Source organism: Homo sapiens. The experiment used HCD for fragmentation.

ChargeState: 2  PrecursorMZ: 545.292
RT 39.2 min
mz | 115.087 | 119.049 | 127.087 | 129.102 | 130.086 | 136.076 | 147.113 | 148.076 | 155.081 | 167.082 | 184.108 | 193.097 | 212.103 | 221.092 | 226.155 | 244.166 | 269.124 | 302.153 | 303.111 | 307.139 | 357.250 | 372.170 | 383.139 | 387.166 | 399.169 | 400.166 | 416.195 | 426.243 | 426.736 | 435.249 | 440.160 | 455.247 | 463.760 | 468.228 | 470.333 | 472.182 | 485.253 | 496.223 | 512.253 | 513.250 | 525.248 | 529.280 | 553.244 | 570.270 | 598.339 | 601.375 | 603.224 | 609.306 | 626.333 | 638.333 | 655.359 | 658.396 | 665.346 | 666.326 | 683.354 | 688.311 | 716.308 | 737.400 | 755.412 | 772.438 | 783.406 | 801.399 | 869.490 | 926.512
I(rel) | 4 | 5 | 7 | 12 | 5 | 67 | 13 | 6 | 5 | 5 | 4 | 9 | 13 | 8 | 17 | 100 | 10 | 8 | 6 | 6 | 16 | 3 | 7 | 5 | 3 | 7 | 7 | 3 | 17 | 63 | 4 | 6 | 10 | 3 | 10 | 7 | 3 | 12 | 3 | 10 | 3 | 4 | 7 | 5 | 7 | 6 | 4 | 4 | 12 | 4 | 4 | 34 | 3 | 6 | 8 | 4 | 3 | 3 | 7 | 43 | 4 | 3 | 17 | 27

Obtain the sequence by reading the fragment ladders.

Precursor: m/z 545.292; charge: 2+; neutral mass: 1088.569 Da.

The y-ion series, read from the C-terminus, with a start of 19.018 (water plus a proton):
y1 147.113: +128.095 = K
y2 244.166: +97.053 = P
y3 357.250: +113.084 = L/I
y4 470.333: +113.083 = L/I
y5 601.375: +131.042 = M
y6 658.396: +57.021 = G
y7 772.438: +114.042 = N
y8 869.490: +97.052 = P
y9 926.512: +57.022 = G
From the final y ion to the whole peptide (MH+): 163.06 = Y

Result: YGPNGMLLPK, 1088.569 Da (calculated). These steps cannot tell L from I.

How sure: very strong
Interpreted peaks: 127.087: int(GP-CO), 129.102: y1-H2O, 130.086: y1-NH3, 136.076: Y immonium, 147.113: y1, 155.081: int(GP), 184.108: int(PN-CO), 193.097: a2, 212.103: int(PN), 221.092: b2, 226.155: y2-H2O, 244.166: y2, 269.124: int(GPN), 302.153: int(GML), 303.111: int(NGM), 357.250: y3, 400.166: int(PNGM), 416.195: int(NGML), 426.736: y8-NH3 2+, 435.249: y8 2+, 455.247: y9-NH3 2+, 463.760: y9 2+, 470.333: y4, 472.182: b5-NH3, 513.250: int(PNGML), 601.375: y5, 603.224: b6-NH3, 626.333: int(PNGMLL), 658.396: y6, 716.308: b7-NH3, 755.412: y7-NH3, 772.438: y7, 869.490: y8, 926.512: y9